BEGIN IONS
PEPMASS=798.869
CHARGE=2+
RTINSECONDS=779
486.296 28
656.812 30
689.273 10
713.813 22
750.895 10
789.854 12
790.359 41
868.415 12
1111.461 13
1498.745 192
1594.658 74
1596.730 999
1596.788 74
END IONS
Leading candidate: AVDSNNQSKS[+79.9663]PLEK (45%); AVDSNNQS[+79.9663]KSPLEK (15%)
Assigned peaks (best match):
  486.296 y(4)
  868.415 y(7)
  713.813 y(12)(2+)
  1111.461 b(10)
  789.854 p-18(2+)
  790.359 p-17(2+)
  1596.730 p

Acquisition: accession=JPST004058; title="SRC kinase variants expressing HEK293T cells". Sample: Homo sapiens. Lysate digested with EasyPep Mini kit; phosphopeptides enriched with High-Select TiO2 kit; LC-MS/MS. Conditions of this sample: strain: HEK293T; material: cell lysate; extract: TiO2 phosphopeptide enrichment. Proteolysis was carried out with trypsin.